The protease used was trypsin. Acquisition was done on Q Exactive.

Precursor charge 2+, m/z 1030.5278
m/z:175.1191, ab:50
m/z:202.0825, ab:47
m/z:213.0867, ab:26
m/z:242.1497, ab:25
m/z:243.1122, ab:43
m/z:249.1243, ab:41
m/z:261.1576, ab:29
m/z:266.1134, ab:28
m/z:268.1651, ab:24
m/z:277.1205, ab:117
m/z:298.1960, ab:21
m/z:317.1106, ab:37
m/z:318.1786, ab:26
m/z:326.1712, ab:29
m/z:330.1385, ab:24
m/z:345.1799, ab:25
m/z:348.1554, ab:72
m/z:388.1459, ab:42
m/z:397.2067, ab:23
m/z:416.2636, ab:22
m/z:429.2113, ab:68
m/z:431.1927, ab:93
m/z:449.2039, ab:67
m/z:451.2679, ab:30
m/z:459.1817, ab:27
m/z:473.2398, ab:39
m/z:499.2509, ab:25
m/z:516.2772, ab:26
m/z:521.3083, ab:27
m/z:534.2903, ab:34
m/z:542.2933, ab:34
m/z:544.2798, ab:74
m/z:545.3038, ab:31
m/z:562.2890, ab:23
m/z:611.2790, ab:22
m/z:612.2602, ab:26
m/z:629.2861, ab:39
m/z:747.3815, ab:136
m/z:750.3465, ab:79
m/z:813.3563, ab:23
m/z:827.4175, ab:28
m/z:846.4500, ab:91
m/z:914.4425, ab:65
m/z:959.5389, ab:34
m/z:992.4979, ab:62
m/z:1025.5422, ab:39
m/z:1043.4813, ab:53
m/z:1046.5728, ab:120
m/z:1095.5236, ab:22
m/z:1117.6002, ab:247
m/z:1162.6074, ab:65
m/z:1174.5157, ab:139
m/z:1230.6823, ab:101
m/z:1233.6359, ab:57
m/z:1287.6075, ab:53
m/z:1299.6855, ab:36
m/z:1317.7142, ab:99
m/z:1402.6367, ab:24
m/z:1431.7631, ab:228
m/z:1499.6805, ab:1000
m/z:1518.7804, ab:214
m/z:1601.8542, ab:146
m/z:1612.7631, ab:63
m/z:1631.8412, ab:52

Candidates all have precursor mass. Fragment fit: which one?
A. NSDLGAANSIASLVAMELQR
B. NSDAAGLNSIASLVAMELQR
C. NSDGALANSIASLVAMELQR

(B)

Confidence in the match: 99%
Assignments: 175.1191 (y1); 416.2636 (y3); 545.3038 (y4); 747.3815 (y6); 846.4500 (y7); 959.5389 (y8); 1046.5728 (y9); 1117.6002 (y10); 1230.6823 (y11); 1317.7142 (y12); 1431.7631 (y13); 1601.8542 (y15); 202.0825 (b2); 317.1106 (b3); 388.1459 (b4); 459.1817 (b5); 629.2861 (b7); 1299.6855 (y12-H2O); 611.2790 (b7-H2O); 612.2602 (b7-NH3); 242.1497 (AGL internal); 431.1927 (VAME internal)
Likely also present: FEATLPDIMESFNDLYR, 2+, precursor 1030.98. Ions: 277.1205 (b2); 348.1554 (b3); 449.2039 (b4); 451.2679 (y3); 562.2890 (b5); 914.4425 (y7); 1043.4813 (y8); 1174.5157 (y9); 1287.6075 (y10); 1402.6367 (y11); 1499.6805 (y12); 1612.7631 (y13)